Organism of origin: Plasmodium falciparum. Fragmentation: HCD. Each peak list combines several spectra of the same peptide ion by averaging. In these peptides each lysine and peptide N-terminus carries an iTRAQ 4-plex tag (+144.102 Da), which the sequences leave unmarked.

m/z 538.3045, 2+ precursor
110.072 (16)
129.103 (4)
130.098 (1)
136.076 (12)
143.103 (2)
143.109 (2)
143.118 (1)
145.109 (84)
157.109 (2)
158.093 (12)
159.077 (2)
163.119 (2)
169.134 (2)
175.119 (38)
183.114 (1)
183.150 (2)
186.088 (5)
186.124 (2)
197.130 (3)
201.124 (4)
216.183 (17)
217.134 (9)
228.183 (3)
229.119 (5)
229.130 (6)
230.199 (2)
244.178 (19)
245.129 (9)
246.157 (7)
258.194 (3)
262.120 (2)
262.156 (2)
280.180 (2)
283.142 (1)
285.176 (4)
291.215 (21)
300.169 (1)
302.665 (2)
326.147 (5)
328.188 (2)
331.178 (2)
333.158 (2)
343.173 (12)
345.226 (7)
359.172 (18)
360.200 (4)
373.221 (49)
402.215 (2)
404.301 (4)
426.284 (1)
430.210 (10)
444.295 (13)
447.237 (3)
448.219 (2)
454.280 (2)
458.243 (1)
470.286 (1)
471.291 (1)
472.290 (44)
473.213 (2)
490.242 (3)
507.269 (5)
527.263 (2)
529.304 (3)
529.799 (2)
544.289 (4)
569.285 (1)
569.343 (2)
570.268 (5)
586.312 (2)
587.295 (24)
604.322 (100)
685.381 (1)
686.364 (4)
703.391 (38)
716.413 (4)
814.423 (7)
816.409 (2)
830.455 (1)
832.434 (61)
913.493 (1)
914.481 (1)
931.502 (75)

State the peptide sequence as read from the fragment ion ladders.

The precursor sits at m/z 538.3045 with charge 2+, so the neutral mass is 1074.594 Da.

For the y series, read from the C-terminus and start from water plus a proton (19.018):
y1 175.119: +156.101 = R
y2 246.157: +71.038 = A
y3 360.200: +114.043 = N
y4 507.269: +147.069 = F
y5 604.322: +97.053 = P
y6 703.391: +99.069 = V
y7 832.434: +129.043 = E
From the final y ion to the full peptide (MH+): 243.17 = V with the terminal +144.10

b series, N-terminal end first, starting from the mass of a proton (1.007):
b1 244.178: +243.171 = V with the terminal +144.10
b2 373.221: +129.043 = E
b3 472.290: +99.069 = V
b4 569.343: +97.053 = P
b5 716.413: +147.070 = F
b6 830.455: +114.042 = N
MH+ minus water minus the last b ion: 227.14 = possibly A + R, or L/I + N, or Q + V

With a calculated mass of 1074.594 Da, VEVPFNAR is the matched peptide.

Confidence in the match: near certain
Assigned peaks: whole tag (145.109), y1-H2O (157.109), y1-NH3 (158.093), VP-CO internal (169.134), y1 (175.119), NA internal (186.088), VP internal (197.130), EV-CO internal (201.124), a1 (216.183), PF-CO internal (217.134), EV internal (229.119), y2-NH3 (229.130), b1 (244.178), PF internal (245.129), y2 (246.157), FN internal (262.120), y5++ (302.665), FNA internal (333.158), y3-NH3 (343.173), a2 (345.226), PFN internal (359.172), y3 (360.200), b2 (373.221), PFNA internal (430.210), a3 (444.295), b3-H2O (454.280), VPFN internal (458.243), b3 (472.290), y4-NH3 (490.242), y4 (507.269), precursor-H2O++ (529.304), precursor-H2O++ isotope (529.799), b4 (569.343), y5-NH3 (587.295), y5 (604.322), y6-NH3 (686.364), y6 (703.391), b5 (716.413), y7-H2O (814.423), b6 (830.455), y7 (832.434)